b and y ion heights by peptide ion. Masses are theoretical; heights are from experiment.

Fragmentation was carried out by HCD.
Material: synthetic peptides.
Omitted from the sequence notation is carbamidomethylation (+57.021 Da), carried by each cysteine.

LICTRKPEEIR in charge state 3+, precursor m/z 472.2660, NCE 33
```
175.1190 | 5 <y1>
227.1754 | 3 <b2>
288.2030 | 14 <y2>
322.1741 | 2 <y5^2+>
417.2456 | 2 <y3>
464.2722 | 1 <y7^2+>
514.7960 | 9 <y8^2+>
546.2882 | 4 <y4>
594.8113 | 100 <y9^2+>
643.3409 | 7 <y5>
644.3549 | 2 <b5>
651.3533 | 34 <y10^2+>
771.4359 | 2 <y6>
```

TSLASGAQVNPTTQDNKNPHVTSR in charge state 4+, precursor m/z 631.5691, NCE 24
```
189.0870 | 19 <b2>
302.1711 | 19 <b3>
348.6930 | 2 <y6^2+>
363.1987 | 2 <y3>
373.2082 | 14 <b4>
405.7145 | 1 <y7^2+>
460.2402 | 3 <b5>
462.2671 | 1 <y4>
517.2617 | 2 <b6>
526.7834 | 2 <y9^2+>
532.2692 | 11 <y14^3+>
570.2836 | 11 <y15^3+>
584.2969 | 2 <y10^2+>
588.2988 | 2 <b7>
603.3064 | 10 <y16^3+>
645.9926 | 14 <y17^3+>
648.3262 | 3 <y11^2+>
669.6716 | 14 <y18^3+>
688.6788 | 47 <y19^3+>
696.3787 | 3 <y6>
698.8500 | 7 <y12^2+>
716.3574 | 3 <b8>
717.6895 | 100 <y20^3+>
741.3685 | 74 <y21^3+>
749.3738 | 3 <y13^2+>
779.0632 | 25 <y22^3+>
797.9003 | 43 <y14^2+>
808.0739 | 2 <y23^3+>
810.4217 | 1 <y7>
815.4258 | 2 <b9>
854.9217 | 33 <y15^2+>
904.4559 | 18 <y16^2+>
968.4852 | 5 <y17^2+>
1004.0038 | 1 <y18^2+>
1032.5145 | 2 <y19^2+>
1076.0305 | 2 <y20^2+>
```

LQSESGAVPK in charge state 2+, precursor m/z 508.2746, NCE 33
```
147.1128 | 10 <y1>
242.1499 | 32 <b2>
244.1656 | 100 <y2>
329.1819 | 4 <b3>
343.2340 | 9 <y3>
414.2711 | 2 <y4>
451.7325 | 1 <y9^2+>
471.2926 | 7 <y5>
558.3246 | 14 <y6>
687.3672 | 8 <y7>
774.3992 | 58 <y8>
902.4578 | 5 <y9>
```

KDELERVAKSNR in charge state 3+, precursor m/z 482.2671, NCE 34
```
175.1190 | 7 <y1>
244.1292 | 1 <b2>
376.1939 | 3 <y3>
386.2034 | 1 <b6^2+>
415.7514 | 5 <y7^2+>
471.2562 | 3 <b8^2+>
480.2727 | 4 <y8^2+>
504.2889 | 2 <y4>
536.8147 | 11 <y9^2+>
575.3260 | 3 <y5>
601.3360 | 28 <y10^2+>
658.8495 | 100 <y11^2+>
674.3944 | 2 <y6>
```

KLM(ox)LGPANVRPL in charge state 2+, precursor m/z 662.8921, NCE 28
```
132.1019 | 3 <y1>
229.1547 | 25 <y2>
242.1863 | 15 <b2>
385.2558 | 11 <y3>
389.2217 | 21 <b3>
468.7849 | 2 <y9^2+>
484.3242 | 6 <y4>
502.3058 | 24 <b4>
542.3026 | 17 <y10^2+>
548.8184 | 42 <b10^2+>
559.3272 | 20 <b5>
598.3671 | 9 <y5>
598.8446 | 13 <y11^2+>
669.4042 | 3 <y6>
727.4171 | 3 <b7>
766.4570 | 74 <y7>
823.4785 | 100 <y8>
841.4600 | 4 <b8>
936.5625 | 60 <y9>
940.5284 | 3 <b9>
1083.5979 | 33 <y10>
1096.6295 | 2 <b10>
1196.6820 | 19 <y11>
```

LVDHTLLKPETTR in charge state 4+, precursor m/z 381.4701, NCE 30
```
175.1190 | 11 <y1>
213.1598 | 2 <b2>
276.1666 | 2 <y2>
302.1585 | 70 <y5^2+>
366.2060 | 10 <y6^2+>
377.2143 | 22 <y3>
399.2313 | 21 <y10^3+>
422.7480 | 3 <y7^2+>
437.5736 | 16 <y11^3+>
470.5964 | 16 <y12^3+>
479.2900 | 6 <y8^2+>
506.2569 | 21 <y4>
529.8138 | 19 <y9^2+>
566.2933 | 11 <b5>
598.3433 | 6 <y10^2+>
603.3097 | 100 <y5>
655.8568 | 6 <y11^2+>
679.3774 | 6 <b6>
731.4046 | 9 <y6>
844.4887 | 6 <y7>
957.5728 | 2 <y8>
1058.6205 | 2 <y9>
```

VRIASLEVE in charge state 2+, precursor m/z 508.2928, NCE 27
```
148.0604 | 34 <y1>
247.1288 | 27 <y2>
385.2320 | 7 <b7^2+>
434.7662 | 2 <b8^2+>
440.2980 | 2 <b4>
527.3300 | 4 <b5>
640.4141 | 13 <b6>
769.4567 | 100 <b7>
868.5251 | 36 <b8>
```

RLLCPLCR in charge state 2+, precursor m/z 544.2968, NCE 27
```
175.1190 | 100 <y1>
270.1924 | 8 <b2>
272.1572 | 6 <b4^2+>
320.6836 | 9 <b5^2+>
335.1496 | 7 <y2>
377.2256 | 8 <b6^2+>
383.2765 | 22 <b3>
457.2410 | 8 <b7^2+>
543.3072 | 82 <b4>
753.4440 | 53 <b6>
818.4011 | 24 <y6>
913.4747 | 57 <b7>
931.4852 | 69 <y7>
```

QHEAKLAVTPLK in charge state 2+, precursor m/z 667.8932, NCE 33
```
147.1128 | 41 <y1>
260.1969 | 16 <y2>
266.1248 | 21 <b2>
357.2496 | 100 <y3>
395.1674 | 16 <b3>
458.2973 | 35 <y4>
466.2045 | 6 <b4>
557.3657 | 8 <y5>
594.8404 | 4 <b11^2+>
603.8639 | 20 <y11^2+>
628.4028 | 16 <y6>
707.3835 | 3 <b6>
741.4869 | 28 <y7>
778.4206 | 3 <b7>
869.5818 | 16 <y8>
877.4890 | 3 <b8>
940.6190 | 28 <y9>
978.5367 | 3 <b9>
1069.6616 | 37 <y10>
```

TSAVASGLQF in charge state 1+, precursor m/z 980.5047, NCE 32
```
189.0870 | 8 <b2>
260.1241 | 97 <b3>
294.1448 | 100 <y2>
359.1925 | 78 <b4>
407.2289 | 9 <y3>
430.2296 | 55 <b5>
517.2617 | 24 <b6>
551.2824 | 18 <y5>
574.2831 | 54 <b7>
622.3195 | 10 <y6>
687.3672 | 37 <b8>
815.4258 | 13 <b9>
```

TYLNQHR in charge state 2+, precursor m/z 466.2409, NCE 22
```
175.1190 | 13 <y1>
265.1183 | 47 <b2>
312.1779 | 13 <y2>
334.1854 | 41 <y5^2+>
378.2024 | 6 <b3>
415.7170 | 27 <y6^2+>
440.2365 | 12 <y3>
554.2794 | 45 <y4>
667.3634 | 100 <y5>
757.3628 | 3 <b6>
830.4268 | 4 <y6>
```